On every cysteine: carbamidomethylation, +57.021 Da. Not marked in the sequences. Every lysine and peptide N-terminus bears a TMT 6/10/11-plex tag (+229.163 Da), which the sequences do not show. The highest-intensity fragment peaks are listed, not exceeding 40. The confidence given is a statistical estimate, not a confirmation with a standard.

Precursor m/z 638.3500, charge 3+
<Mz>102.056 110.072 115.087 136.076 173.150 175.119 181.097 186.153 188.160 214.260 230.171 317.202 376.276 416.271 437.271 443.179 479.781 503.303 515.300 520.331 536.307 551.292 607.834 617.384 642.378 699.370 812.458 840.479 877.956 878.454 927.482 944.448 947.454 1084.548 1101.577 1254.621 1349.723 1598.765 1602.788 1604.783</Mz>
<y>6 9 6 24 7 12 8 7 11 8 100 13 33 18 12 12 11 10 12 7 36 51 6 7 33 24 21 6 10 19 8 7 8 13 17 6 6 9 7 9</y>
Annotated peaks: [(376.28, "y1 +K"), (536.31, "y2 +C"), (699.37, "y3 +Y"), (812.46, "y4 +L"), (927.48, "y5 +D"), (1254.62, "y8 +PTE"), (317.20, "b1 +S"), (416.27, "b2 +V"), (503.30, "b3 +S"), (1101.58, "b8"), (551.29, "b8++"), (607.83, "b9++ +L"), (642.38, "b4-NH3"), (840.48, "b6-NH3"), (1084.55, "b8-NH3"), (443.18, "internal PTED"), (102.06, "imm(E)"), (136.08, "imm(Y)"), (230.17, "intact tag")]
Matches:
1. SVSRPTEDLYCK [near certain, 99%]
Mods: only the fixed ones; Calculated mass: 1912.0130 Da; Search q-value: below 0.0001; From protein: Laminin subunit alpha-5 (Lama5, Q61001); Location: 77-88; Neutral mass: 1912.028 Da

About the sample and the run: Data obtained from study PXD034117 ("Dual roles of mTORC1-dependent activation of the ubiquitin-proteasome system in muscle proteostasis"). Origin (species): Mus musculus. Experimental condition: material: skeletal muscle. For digestion, trypsin was used. MS/MS acquired on Q Exactive HF.